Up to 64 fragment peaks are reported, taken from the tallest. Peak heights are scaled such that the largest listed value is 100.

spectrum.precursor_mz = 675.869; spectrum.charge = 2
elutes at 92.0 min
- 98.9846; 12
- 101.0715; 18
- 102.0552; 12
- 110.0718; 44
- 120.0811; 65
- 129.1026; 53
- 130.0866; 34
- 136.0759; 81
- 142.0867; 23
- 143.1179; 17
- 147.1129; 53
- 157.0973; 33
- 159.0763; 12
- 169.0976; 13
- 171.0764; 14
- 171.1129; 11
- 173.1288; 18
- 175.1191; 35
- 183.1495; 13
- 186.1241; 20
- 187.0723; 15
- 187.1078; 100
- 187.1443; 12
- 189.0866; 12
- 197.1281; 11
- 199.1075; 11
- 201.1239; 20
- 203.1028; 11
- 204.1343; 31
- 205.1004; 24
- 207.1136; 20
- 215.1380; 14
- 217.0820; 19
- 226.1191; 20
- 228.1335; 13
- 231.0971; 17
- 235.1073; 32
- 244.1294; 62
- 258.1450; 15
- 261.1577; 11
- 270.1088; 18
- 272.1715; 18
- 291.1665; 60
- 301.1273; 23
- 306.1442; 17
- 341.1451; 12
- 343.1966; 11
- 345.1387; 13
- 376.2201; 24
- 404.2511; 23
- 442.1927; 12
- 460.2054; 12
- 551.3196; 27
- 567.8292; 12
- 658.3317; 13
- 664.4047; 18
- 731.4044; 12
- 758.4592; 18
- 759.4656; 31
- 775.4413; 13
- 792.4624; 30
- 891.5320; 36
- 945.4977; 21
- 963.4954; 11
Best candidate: TDGK(cm)VQIFLSGK - 0.75
Observed mass: 1349.723 Da
Peaks accounted for: Imm-Q at 101.0715 | Imm-F at 120.0811 | y1-H2O at 129.1026 | y1-NH3 at 130.0866 | y1 at 147.1129 | y2-H2O at 186.1241 | y2-NH3 at 187.1078 | a2 at 189.0866 | y2 at 204.1343 | b2 at 217.0820 | int LSG at 258.1450 | y3 at 291.1665 | int GK(cm)V at 343.1966 | y4 at 404.2511 | b4-H2O at 442.1927 | b4 at 460.2054 | y5 at 551.3196 | y10++ at 567.8292 | y6 at 664.4047 | y7-NH3 at 775.4413 | y7 at 792.4624 | y8 at 891.5320

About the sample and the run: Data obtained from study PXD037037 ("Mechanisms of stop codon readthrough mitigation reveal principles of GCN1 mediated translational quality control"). The study covers Caenorhabditis elegans and Homo sapiens. Enzyme: trypsin. For these measurements the instrument was Q Exactive HF and fragmentation was done by HCD.